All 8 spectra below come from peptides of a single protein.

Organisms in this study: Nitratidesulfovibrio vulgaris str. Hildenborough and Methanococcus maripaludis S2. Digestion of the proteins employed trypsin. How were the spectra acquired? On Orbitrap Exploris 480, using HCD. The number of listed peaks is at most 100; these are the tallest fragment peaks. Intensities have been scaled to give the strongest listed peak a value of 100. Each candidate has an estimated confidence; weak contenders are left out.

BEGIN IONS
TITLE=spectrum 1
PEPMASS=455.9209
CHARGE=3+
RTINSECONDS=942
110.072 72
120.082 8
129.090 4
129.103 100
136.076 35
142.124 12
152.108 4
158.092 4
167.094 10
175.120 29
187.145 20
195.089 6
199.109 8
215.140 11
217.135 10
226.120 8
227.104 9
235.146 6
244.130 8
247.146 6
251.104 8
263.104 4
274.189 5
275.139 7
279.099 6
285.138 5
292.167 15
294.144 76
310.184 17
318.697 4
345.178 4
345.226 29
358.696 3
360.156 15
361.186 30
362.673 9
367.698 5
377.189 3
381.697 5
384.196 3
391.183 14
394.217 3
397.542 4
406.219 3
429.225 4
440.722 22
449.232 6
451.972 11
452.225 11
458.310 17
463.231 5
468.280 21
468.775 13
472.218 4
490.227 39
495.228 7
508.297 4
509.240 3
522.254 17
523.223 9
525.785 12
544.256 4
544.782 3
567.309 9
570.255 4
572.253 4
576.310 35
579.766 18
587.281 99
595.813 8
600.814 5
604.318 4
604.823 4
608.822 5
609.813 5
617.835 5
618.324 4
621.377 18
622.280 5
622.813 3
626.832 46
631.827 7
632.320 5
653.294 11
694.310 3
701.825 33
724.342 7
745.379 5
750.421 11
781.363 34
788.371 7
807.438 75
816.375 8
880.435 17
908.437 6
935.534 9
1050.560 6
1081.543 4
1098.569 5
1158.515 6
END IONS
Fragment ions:
m/z 175.120: y(1) +R
m/z 274.189: y(2) +V
m/z 345.226: y(3) +A
m/z 458.310: y(4) +I
m/z 621.377: y(5) +Y
m/z 750.421: y(6) +E
m/z 807.438: y(7) +G
m/z 935.534: y(8) +K
m/z 1050.560: y(9) +D
m/z 525.785: y(9)^2+
m/z 576.310: y(10)^2+ +T
m/z 626.832: y(11)^2+ +T
m/z 215.140: b(2) +LT
m/z 745.379: b(7)
m/z 908.437: b(8) +Y
m/z 158.092: y(1)-NH3
m/z 567.309: y(10)-H2O^2+
m/z 617.835: y(11)-H2O^2+
m/z 618.324: y(11)-NH3^2+
m/z 187.145: a(2)
m/z 345.178: int TDK
m/z 136.076: imm Y
Candidates:
1. LTTDKGEYIAVR: 0.99
Further peaks fit a co-eluting peptide: KYKPFDYVGHPEADR, 4+, precursor 456.23. Ions: b(2) 292.167, y(3) 361.186, y(4) 490.227, y(5) 587.281, y(6) 724.342, y(7) 781.363, y(8) 880.435, b(9) 1098.569

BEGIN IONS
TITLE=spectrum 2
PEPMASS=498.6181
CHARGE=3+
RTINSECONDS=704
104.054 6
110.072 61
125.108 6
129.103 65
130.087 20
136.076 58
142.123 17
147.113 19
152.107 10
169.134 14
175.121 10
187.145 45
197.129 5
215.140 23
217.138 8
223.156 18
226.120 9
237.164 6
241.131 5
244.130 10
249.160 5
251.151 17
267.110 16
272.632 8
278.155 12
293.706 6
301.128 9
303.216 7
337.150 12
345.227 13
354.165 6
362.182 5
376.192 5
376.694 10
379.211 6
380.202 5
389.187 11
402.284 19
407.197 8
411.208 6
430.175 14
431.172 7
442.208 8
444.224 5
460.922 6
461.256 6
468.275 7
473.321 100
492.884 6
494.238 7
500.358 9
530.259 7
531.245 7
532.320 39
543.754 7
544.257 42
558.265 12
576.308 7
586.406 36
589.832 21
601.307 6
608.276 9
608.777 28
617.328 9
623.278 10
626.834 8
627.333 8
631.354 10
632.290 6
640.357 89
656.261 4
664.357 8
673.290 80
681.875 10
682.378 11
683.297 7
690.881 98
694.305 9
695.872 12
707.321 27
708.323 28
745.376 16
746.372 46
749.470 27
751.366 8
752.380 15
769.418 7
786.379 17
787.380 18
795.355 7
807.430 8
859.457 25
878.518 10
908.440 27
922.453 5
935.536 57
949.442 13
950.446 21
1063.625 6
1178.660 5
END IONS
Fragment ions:
m/z 147.113: y(1) +K
m/z 303.216: y(2) +R
m/z 402.284: y(3) +V
m/z 473.321: y(4) +A
m/z 237.164: y(4)^2+
m/z 586.406: y(5) +I
m/z 293.706: y(5)^2+
m/z 749.470: y(6) +Y
m/z 878.518: y(7) +E
m/z 935.536: y(8) +G
m/z 468.275: y(8)^2+
m/z 1063.625: y(9) +K
m/z 532.320: y(9)^2+
m/z 1178.660: y(10) +D
m/z 589.832: y(10)^2+
m/z 640.357: y(11)^2+ +T
m/z 690.881: y(12)^2+ +T
m/z 460.922: y(12)^3+
m/z 215.140: b(2) +LT
m/z 745.376: b(7)
m/z 908.440: b(8) +Y
m/z 129.103: y(1)-H2O
m/z 130.087: y(1)-NH3
m/z 631.354: y(11)-H2O^2+
m/z 681.875: y(12)-H2O^2+
m/z 197.129: b(2)-H2O
m/z 187.145: a(2)
m/z 244.130: int DK
m/z 136.076: imm Y
m/z 461.256: y(12)^3+ iso1
m/z 682.378: y(12)-H2O^2+ iso1
Candidates:
1. LTTDKGEYIAVRK: 0.99
Further peaks fit a co-eluting peptide: TREGNDLYHEMK, 3+, precursor 498.24. Ions: y(2) 278.155, y(3) 407.197, b(4) 444.224, y(4) 544.257, b(5) 558.265, b(6) 673.290, y(5) 707.321, b(7) 786.379, b(8) 949.442

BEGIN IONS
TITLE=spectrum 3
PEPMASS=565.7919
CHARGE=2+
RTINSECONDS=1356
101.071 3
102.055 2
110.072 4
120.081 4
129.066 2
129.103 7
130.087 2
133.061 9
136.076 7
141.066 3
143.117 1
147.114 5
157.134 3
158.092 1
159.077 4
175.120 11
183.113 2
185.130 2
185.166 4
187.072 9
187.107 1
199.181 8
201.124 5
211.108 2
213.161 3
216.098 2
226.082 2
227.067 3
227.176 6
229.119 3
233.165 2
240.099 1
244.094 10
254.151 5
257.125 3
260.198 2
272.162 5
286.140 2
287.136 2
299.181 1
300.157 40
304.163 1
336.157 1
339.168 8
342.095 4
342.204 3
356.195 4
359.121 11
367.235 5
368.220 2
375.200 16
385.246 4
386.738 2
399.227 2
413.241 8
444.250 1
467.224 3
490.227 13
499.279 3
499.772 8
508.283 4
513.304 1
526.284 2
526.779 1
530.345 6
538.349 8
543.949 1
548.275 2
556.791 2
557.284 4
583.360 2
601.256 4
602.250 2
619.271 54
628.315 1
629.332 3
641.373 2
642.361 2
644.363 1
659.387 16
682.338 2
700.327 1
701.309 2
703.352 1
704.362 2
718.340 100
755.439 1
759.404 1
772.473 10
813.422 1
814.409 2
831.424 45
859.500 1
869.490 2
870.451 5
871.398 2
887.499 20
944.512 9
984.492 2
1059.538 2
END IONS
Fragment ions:
m/z 175.120: y(1) +R
m/z 304.163: y(2) +E
m/z 375.200: y(3) +A
m/z 490.227: y(4) +D
m/z 619.271: y(5) +E
m/z 718.340: y(6) +V
m/z 831.424: y(7) +L
m/z 944.512: y(8) +L
m/z 1059.538: y(9) +D
m/z 187.072: b(2) +AD
m/z 300.157: b(3) +L
m/z 413.241: b(4) +L
m/z 158.092: y(1)-NH3
m/z 287.136: y(2)-NH3
m/z 601.256: y(5)-H2O
m/z 602.250: y(5)-NH3
m/z 700.327: y(6)-H2O
m/z 701.309: y(6)-NH3
m/z 159.077: a(2)
m/z 272.162: a(3)
m/z 385.246: a(4)
m/z 556.791: precursor-H2O^2+
m/z 185.166: int LV-CO
m/z 199.181: int LL-CO
m/z 201.124: int DL-CO
m/z 213.161: int LV
m/z 227.176: int LL
m/z 229.119: int DL
m/z 342.204: int DLL
m/z 102.055: imm E
Candidates:
1. ADLLVEDAER: 0.99

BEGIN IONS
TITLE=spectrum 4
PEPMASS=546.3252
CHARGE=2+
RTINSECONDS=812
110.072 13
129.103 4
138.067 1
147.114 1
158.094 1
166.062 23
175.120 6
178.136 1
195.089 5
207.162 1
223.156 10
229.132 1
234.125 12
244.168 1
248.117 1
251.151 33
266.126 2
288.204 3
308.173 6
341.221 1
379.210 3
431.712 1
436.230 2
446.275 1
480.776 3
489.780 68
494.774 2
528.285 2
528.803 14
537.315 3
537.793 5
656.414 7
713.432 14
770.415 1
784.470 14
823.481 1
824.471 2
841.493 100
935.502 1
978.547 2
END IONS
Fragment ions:
m/z 175.120: y(1) +R
m/z 446.275: y(4) +TVA
m/z 656.414: y(6) +PL
m/z 713.432: y(7) +G
m/z 784.470: y(8) +A
m/z 841.493: y(9) +G
m/z 978.547: y(10) +H
m/z 489.780: y(10)^2+
m/z 251.151: b(2) +IH
m/z 308.173: b(3) +G
m/z 379.210: b(4) +A
m/z 436.230: b(5) +G
m/z 158.094: y(1)-NH3
m/z 229.132: y(2)-NH3
m/z 823.481: y(9)-H2O
m/z 824.471: y(9)-NH3
m/z 480.776: y(10)-H2O^2+
m/z 223.156: a(2)
m/z 537.315: precursor-H2O^2+
m/z 195.089: int HG
m/z 266.126: int HGA
m/z 110.072: imm H
Candidates:
1. IHGAGPLTVAR: 0.99

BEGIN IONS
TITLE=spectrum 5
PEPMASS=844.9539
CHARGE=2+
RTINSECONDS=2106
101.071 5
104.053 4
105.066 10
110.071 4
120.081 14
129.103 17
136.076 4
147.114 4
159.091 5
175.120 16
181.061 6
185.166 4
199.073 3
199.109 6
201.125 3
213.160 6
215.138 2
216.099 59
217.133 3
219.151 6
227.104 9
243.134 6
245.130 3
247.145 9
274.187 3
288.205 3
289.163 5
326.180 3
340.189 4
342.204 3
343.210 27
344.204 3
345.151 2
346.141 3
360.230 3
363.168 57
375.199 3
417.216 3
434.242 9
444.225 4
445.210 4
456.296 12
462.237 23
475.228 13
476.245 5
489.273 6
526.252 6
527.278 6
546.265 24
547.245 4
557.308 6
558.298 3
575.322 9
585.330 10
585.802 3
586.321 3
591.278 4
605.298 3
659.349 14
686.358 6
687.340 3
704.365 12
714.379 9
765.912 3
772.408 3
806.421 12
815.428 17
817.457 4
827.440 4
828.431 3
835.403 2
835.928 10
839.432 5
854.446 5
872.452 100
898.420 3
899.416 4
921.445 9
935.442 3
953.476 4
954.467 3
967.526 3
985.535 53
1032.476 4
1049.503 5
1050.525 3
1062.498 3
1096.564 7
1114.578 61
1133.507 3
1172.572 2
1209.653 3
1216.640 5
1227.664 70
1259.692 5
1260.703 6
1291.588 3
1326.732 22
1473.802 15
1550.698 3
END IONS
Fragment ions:
m/z 175.120: y(1) +R
m/z 343.210: y(3) +PA
m/z 456.296: y(4) +L
m/z 714.379: y(6) +EE
m/z 815.428: y(7) +T
m/z 872.452: y(8) +G
m/z 985.535: y(9) +I
m/z 1114.578: y(10) +E
m/z 1227.664: y(11) +L
m/z 1326.732: y(12) +V
m/z 1473.802: y(13) +F
m/z 216.099: b(2) +SQ
m/z 363.168: b(3) +F
m/z 462.237: b(4) +V
m/z 575.322: b(5) +L
m/z 704.365: b(6) +E
m/z 817.457: b(7) +I
m/z 326.180: y(3)-NH3
m/z 854.446: y(8)-H2O
m/z 967.526: y(9)-H2O
m/z 1096.564: y(10)-H2O
m/z 1209.653: y(11)-H2O
m/z 199.073: b(2)-NH3
m/z 346.141: b(3)-NH3
m/z 444.225: b(4)-H2O
m/z 445.210: b(4)-NH3
m/z 557.308: b(5)-H2O
m/z 558.298: b(5)-NH3
m/z 686.358: b(6)-H2O
m/z 687.340: b(6)-NH3
m/z 434.242: a(4)
m/z 185.166: int VL-CO
m/z 213.160: int VL
m/z 215.138: int LE-CO
m/z 219.151: int FV-CO
m/z 243.134: int LE
m/z 247.145: int FV
m/z 340.189: int ELP
m/z 342.204: int VLE
m/z 360.230: int FVL
m/z 489.273: int FVLE
m/z 101.071: imm Q
m/z 120.081: imm F
Candidates:
1. SQFVLEIGTEELPAR: 0.99

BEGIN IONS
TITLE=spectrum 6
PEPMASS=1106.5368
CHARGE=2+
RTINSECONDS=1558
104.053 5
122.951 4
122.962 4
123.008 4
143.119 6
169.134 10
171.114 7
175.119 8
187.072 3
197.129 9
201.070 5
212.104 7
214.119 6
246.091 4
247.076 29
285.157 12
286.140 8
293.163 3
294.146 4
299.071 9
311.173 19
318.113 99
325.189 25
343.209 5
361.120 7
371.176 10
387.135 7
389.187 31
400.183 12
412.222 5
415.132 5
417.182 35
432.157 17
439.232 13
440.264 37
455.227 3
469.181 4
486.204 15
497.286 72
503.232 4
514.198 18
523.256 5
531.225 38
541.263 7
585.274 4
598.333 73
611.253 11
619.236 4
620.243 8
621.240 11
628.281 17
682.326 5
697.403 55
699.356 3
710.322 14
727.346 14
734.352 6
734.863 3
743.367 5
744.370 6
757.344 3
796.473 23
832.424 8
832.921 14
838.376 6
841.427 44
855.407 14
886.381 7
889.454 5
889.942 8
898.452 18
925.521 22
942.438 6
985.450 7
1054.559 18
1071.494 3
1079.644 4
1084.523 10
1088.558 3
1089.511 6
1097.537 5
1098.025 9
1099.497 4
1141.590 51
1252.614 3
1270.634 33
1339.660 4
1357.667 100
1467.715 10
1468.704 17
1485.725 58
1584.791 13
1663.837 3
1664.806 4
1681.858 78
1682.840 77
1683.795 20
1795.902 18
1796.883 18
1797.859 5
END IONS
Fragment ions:
m/z 175.119: y(1) +R
m/z 343.209: y(3) +PA
m/z 440.264: y(4) +P
m/z 497.286: y(5) +G
m/z 598.333: y(6) +T
m/z 697.403: y(7) +V
m/z 796.473: y(8) +V
m/z 925.521: y(9) +E
m/z 1054.559: y(10) +E
m/z 1141.590: y(11) +S
m/z 1270.634: y(12) +E
m/z 1357.667: y(13) +S
m/z 1485.725: y(14) +Q
m/z 743.367: y(14)^2+
m/z 1584.791: y(15) +V
m/z 1681.858: y(16) +P
m/z 841.427: y(16)^2+
m/z 1795.902: y(17) +N
m/z 898.452: y(17)^2+
m/z 247.076: b(2) +MD
m/z 318.113: b(3) +A
m/z 417.182: b(4) +V
m/z 531.225: b(5) +N
m/z 628.281: b(6) +P
m/z 727.346: b(7) +V
m/z 855.407: b(8) +Q
m/z 942.438: b(9) +S
m/z 1252.614: y(12)-H2O
m/z 1339.660: y(13)-H2O
m/z 1467.715: y(14)-H2O
m/z 1468.704: y(14)-NH3
m/z 1663.837: y(16)-H2O
m/z 1664.806: y(16)-NH3
m/z 832.424: y(16)-H2O^2+
m/z 832.921: y(16)-NH3^2+
m/z 889.942: y(17)-NH3^2+
m/z 514.198: b(5)-NH3
m/z 611.253: b(6)-NH3
m/z 710.322: b(7)-NH3
m/z 838.376: b(8)-NH3
m/z 389.187: a(4)
m/z 503.232: a(5)
m/z 699.356: a(7)
m/z 1097.537: precursor-H2O^2+
m/z 1098.025: precursor-NH3^2+
m/z 143.119: int AV-CO
m/z 169.134: int PV-CO
m/z 171.114: int AV
m/z 187.072: int DA
m/z 197.129: int PV
m/z 212.104: int NP
m/z 214.119: int VN
m/z 285.157: int AVN
m/z 286.140: int DAV
m/z 311.173: int VNP
m/z 325.189: int PVQ
m/z 400.183: int DAVN
m/z 412.222: int PVQS
m/z 439.232: int NPVQ
m/z 541.263: int PVQSE
m/z 104.053: imm M
Candidates:
1. MDAVNPVQSESEEVVTGPPAR: 0.99

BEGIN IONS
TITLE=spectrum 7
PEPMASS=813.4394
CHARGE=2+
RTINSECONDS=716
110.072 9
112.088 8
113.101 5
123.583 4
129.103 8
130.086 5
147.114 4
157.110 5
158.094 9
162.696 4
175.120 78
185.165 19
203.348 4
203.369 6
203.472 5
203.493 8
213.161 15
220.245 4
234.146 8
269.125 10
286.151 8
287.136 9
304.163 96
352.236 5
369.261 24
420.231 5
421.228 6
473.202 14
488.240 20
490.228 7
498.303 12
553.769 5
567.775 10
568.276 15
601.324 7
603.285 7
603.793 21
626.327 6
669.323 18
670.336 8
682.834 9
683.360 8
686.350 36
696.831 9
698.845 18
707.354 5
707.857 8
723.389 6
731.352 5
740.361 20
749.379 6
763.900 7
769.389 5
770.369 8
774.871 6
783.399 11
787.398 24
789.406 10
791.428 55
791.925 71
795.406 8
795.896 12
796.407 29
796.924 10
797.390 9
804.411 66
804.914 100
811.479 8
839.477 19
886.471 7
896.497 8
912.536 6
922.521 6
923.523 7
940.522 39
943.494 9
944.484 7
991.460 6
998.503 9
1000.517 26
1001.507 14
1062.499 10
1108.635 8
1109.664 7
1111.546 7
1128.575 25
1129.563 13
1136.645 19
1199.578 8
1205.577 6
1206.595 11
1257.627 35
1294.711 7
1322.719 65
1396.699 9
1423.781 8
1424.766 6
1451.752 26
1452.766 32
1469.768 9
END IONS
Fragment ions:
m/z 175.120: y(1) +R
m/z 304.163: y(2) +E
m/z 490.228: y(4) +GE
m/z 686.350: y(6) +PV
m/z 787.398: y(7) +T
m/z 886.471: y(8) +V
m/z 943.494: y(9) +G
m/z 1000.517: y(10) +G
m/z 1128.575: y(11) +Q
m/z 1257.627: y(12) +E
m/z 707.354: y(13)^2+ +R
m/z 763.900: y(14)^2+ +I
m/z 213.161: b(2) +VI
m/z 369.261: b(3) +R
m/z 498.303: b(4) +E
m/z 839.477: b(8)
m/z 940.522: b(9) +T
m/z 1136.645: b(11) +PV
m/z 1322.719: b(13) +GE
m/z 1451.752: b(14) +E
m/z 157.110: y(1)-H2O
m/z 158.094: y(1)-NH3
m/z 286.151: y(2)-H2O
m/z 287.136: y(2)-NH3
m/z 473.202: y(4)-NH3
m/z 669.323: y(6)-NH3
m/z 769.389: y(7)-H2O
m/z 770.369: y(7)-NH3
m/z 1111.546: y(11)-NH3
m/z 1396.699: y(13)-NH3
m/z 698.845: y(13)-NH3^2+
m/z 352.236: b(3)-NH3
m/z 723.389: b(7)-NH3
m/z 922.521: b(9)-H2O
m/z 185.165: a(2)
m/z 811.479: a(8)
m/z 912.536: a(9)
m/z 1294.711: a(13)
m/z 804.914: precursor-NH3^2+
m/z 112.088: imm R-NH3
m/z 707.857: y(13)^2+ iso1
m/z 1452.766: b(14) iso1
Candidates:
1. VIREQGGVTPVGEER: 0.99

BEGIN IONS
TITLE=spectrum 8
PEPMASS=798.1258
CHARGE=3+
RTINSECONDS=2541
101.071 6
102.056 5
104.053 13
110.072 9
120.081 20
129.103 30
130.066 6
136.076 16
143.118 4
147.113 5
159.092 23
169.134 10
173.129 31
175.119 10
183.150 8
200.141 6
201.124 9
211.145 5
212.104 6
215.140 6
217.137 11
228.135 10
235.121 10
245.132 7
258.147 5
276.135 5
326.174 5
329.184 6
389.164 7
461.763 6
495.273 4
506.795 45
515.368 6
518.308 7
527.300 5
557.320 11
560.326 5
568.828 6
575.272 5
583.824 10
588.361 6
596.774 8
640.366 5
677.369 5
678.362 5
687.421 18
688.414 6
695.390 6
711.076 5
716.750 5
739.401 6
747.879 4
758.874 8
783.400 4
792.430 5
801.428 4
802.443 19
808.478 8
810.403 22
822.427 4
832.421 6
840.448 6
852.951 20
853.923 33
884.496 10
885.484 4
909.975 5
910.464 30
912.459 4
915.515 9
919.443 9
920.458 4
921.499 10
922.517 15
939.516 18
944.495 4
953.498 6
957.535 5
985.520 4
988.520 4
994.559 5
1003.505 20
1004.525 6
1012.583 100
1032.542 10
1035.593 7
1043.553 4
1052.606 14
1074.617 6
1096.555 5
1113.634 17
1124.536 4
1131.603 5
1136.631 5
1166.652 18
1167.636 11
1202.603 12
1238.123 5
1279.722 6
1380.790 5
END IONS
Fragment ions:
m/z 147.113: y(1) +K
m/z 515.368: y(4) +LVR
m/z 687.421: y(6) +GD
m/z 802.443: y(7) +D
m/z 1012.583: y(9) +PL
m/z 506.795: y(9)^2+
m/z 1113.634: y(10) +T
m/z 557.320: y(10)^2+
m/z 1074.617: y(19)^2+
m/z 716.750: y(19)^3+
m/z 245.132: b(2) +LM
m/z 739.401: b(6)
m/z 840.448: b(7) +T
m/z 939.516: b(8) +V
m/z 1052.606: b(9) +L
m/z 1166.652: b(10) +N
m/z 583.824: b(10)^2+
m/z 1279.722: b(11) +L
m/z 640.366: b(11)^2+
m/z 1380.790: b(12) +T
m/z 129.103: y(1)-H2O
m/z 994.559: y(9)-H2O
m/z 822.427: b(7)-H2O
m/z 921.499: b(8)-H2O
m/z 217.137: a(2)
m/z 183.150: int PL-CO
m/z 200.141: int LN-CO
m/z 211.145: int PL
m/z 215.140: int LT
m/z 228.135: int LN
m/z 235.121: int PH
m/z 326.174: int PLD
m/z 495.273: int PHFL
m/z 695.390: int PHFLTV
m/z 104.053: imm M
m/z 110.072: imm H
m/z 120.081: imm F
Candidates:
1. LMPHFLTVLNLTPLDGDLVRK: 0.99
Further peaks fit a co-eluting peptide: SIGAFLKAPGGWTSNPLESFVLSKEAAEER, 4+, precursor 798.67. Ions: y(1) 175.119, b(2) 201.124, b(3) 258.147, b(4) 329.184, y(7) 832.421, y(9) 1032.542, y(10) 1131.603

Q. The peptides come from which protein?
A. Glycine--tRNA ligase beta subunit (glyS, Q72AU3, Nitratidesulfovibrio vulgaris).

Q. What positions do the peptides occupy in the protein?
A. SQFVLEIGTEELPAR (2-16), MDAVNPVQSESEEVVTGPPAR (56-76), LTTDKGEYIAVR (106-117), LTTDKGEYIAVRK (106-118), IHGAGPLTVAR (189-199), VIREQGGVTPVGEER (206-220), LMPHFLTVLNLTPLDGDLVRK (295-315), ADLLVEDAER (609-618).

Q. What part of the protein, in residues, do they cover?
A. Residue count: 106 covered of 696 total (15%).